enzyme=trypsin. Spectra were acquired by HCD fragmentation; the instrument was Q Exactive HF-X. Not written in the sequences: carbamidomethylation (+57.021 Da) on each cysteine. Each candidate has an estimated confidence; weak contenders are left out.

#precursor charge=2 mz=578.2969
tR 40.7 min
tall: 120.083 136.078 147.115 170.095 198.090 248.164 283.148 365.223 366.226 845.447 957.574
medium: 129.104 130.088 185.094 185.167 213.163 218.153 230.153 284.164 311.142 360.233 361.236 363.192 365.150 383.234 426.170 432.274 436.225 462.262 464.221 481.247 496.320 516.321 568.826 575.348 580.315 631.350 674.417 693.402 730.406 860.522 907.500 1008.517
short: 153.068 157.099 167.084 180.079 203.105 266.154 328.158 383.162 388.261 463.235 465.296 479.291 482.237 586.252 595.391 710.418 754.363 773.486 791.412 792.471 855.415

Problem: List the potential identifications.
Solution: FYDVDQGAIK (secure)

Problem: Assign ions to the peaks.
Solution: 147.12: y1, 388.26: y4, 516.32: y5, 631.35: y6, 845.45: y8, 1008.52: y9, 311.14: b2, 426.17: b3, 129.10: y1-H2O, 130.09: y1-NH3, 283.15: a2, 120.08: imm(F), 136.08: imm(Y)

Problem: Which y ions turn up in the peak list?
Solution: y1, y4, y5, y6, y8 and y9.

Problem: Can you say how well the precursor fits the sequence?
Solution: Calculated m/z: 578.2877; error: +16.0 ppm.

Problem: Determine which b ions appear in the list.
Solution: b2 and b3.

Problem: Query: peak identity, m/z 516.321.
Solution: The ion y5 gives the peak at m/z 516.321; it corresponds to the last 5 residues (QGAIK), charge 1+.